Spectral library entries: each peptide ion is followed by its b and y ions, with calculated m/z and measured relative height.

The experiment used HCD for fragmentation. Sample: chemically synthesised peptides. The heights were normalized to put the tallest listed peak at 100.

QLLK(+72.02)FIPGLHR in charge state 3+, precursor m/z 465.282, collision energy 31
175.119	17	y1
242.150	3	b2
278.179	5	b4^2
290.172	41	y5^2
312.178	8	y2
346.714	5	y6^2
351.713	1	b5^2
355.234	11	b3
420.248	1	y7^2
425.262	3	y3
482.283	19	y4
555.350	7	b4
579.336	100	y5
633.390	1	y10^2
702.419	34	b5
815.503	3	b6
839.489	4	y7
1039.605	1	y8

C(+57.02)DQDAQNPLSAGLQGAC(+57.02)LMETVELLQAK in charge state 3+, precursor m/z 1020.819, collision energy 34
147.113	17	y1
218.150	41	y2
276.065	27	b2
346.208	70	y3
404.123	41	b3
459.293	67	y4
519.150	50	b4
572.377	49	y5
590.188	42	b5
701.419	63	y6
718.246	44	b6
800.488	37	y7
832.289	100	b7
901.535	61	y8
929.342	8	b8
966.500	5	y18^2
1030.578	74	y9
1042.426	23	b9
1115.084	4	y21^2
1129.458	12	b10
1161.618	92	y10
1200.495	14	b11
1257.516	22	b12
1274.702	41	y11
1370.600	7	b13
1434.733	53	y12
1498.659	4	b14
1505.770	16	y13
1562.792	56	y14
1690.850	11	y15
1860.956	4	y17

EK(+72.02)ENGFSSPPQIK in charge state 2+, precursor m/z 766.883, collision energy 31
147.113	32	y1
260.197	14	y2
330.166	47	b2
388.255	1	y3
452.250	3	y8^2
459.209	4	b3
485.308	21	y4
582.361	100	y5
630.273	3	b5
637.288	3	b11^2
669.393	30	y6
756.425	43	y7
903.493	9	y8
951.405	1	b8
960.515	20	y9
1203.600	1	y11
1273.570	1	b11

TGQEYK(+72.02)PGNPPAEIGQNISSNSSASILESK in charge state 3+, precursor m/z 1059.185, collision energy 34
147.113	11	y1
159.076	2	b2
234.145	43	y2
287.135	18	b3
363.187	26	y3
416.178	19	b4
476.271	50	y4
524.241	3	b9^2
579.241	22	b5
589.356	13	y5
605.302	4	y12^2
676.388	26	y6
747.425	13	y7
779.357	47	b6
834.457	14	y8
921.489	34	y9
933.431	3	b8
1016.513	39	y20^2
1035.532	19	y10
1047.474	28	b9
1065.040	88	y21^2
1122.564	29	y11
1144.527	3	b10
1199.098	15	y24^2
1209.596	100	y12
1322.680	20	y13
1436.723	16	y14
1441.659	3	b13
1564.781	3	y15
1621.803	20	y16
1734.887	6	y17

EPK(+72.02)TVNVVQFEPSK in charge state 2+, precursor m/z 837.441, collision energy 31
147.113	24	y1
227.103	2	b2
234.145	20	y2
331.198	100	y3
427.219	19	b3
460.240	23	y4
470.261	4	b8^2
524.277	7	y9^2
528.266	7	b4
607.309	16	y5
672.346	2	b11^2
735.367	12	y6
741.378	7	b6
834.436	23	y7
933.504	15	y8
939.515	3	b8
1047.547	41	y9
1146.615	10	y10
1214.642	5	b10
1247.663	12	y11
1544.832	1	y13

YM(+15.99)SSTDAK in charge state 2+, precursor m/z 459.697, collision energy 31
147.113	27	y1
218.150	69	y2
311.106	28	b2
333.177	7	y3
378.166	6	y7^2
398.138	5	b3
434.225	20	y4
521.257	10	y5
608.289	100	y6
755.324	26	y7

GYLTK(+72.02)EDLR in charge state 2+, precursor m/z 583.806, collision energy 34
175.119	31	y1
221.092	32	b2
288.203	71	y2
334.176	6	b3
366.698	3	y5^2
403.230	11	y3
417.222	9	y6^2
435.224	3	b4
473.764	3	y7^2
532.273	25	y4
732.389	42	y5
764.383	1	b6
833.436	100	y6
946.520	47	y7

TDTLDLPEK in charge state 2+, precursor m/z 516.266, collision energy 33
147.113	24	y1
217.082	51	b2
276.155	6	y2
318.130	11	b3
357.705	1	y6^2
373.208	100	y3
431.214	1	b4
486.292	32	y4
546.241	1	b5
601.319	39	y5
659.325	1	b6
714.403	25	y6
756.377	2	b7
815.451	48	y7
930.478	13	y8

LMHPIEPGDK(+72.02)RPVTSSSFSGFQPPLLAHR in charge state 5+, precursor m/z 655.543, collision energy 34
175.119	14	y1
245.132	2	b2
312.178	5	y2
353.722	8	y6^2
361.189	3	b6^2
382.191	43	b3
383.215	10	y3
402.248	52	y7^2
408.228	2	y11^3
496.299	13	y4
568.322	3	y10^2
592.328	6	b5
606.645	1	b16^3
609.383	6	y5
611.838	6	y11^2
673.848	4	b11^2
685.372	1	y12^2
706.436	30	y6
721.370	19	b6
722.374	8	b12^2
771.909	8	b13^2
772.404	4	y14^2
803.489	100	y7
822.432	5	b14^2
865.948	2	b15^2
866.444	4	y16^2
909.464	5	b16^2
931.547	6	y8
952.980	11	b17^2
990.471	4	b9
1026.515	2	b18^2
1078.616	2	y9
1098.541	4	b20^2
1135.637	2	y10

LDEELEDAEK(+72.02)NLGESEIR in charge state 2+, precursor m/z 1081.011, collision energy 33
175.119	50	y1
229.118	61	b2
288.203	45	y2
358.161	53	b3
417.246	17	y3
487.203	69	b4
504.278	59	y4
600.288	11	b5
633.320	21	y5
690.342	100	y6
729.330	11	b6
803.426	43	y7
917.469	83	y8
1024.469	11	y17^2
1117.585	85	y9
1246.627	67	y10
1317.664	73	y11
1432.691	95	y12
1561.734	58	y13
1674.818	23	y14

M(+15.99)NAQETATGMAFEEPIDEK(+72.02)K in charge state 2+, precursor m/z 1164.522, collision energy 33
262.086	47	b2
333.123	40	b3
347.229	21	y2
461.181	17	b4
476.271	17	y3
591.298	24	y4
801.435	100	y6
1059.520	20	y8
1206.589	18	y9
1277.626	18	y10
1566.736	17	y13

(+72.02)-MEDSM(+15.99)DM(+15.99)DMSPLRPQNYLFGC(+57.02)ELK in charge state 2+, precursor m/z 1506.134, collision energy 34
147.113	55	y1
260.197	100	y2
389.239	32	y3
606.292	39	y5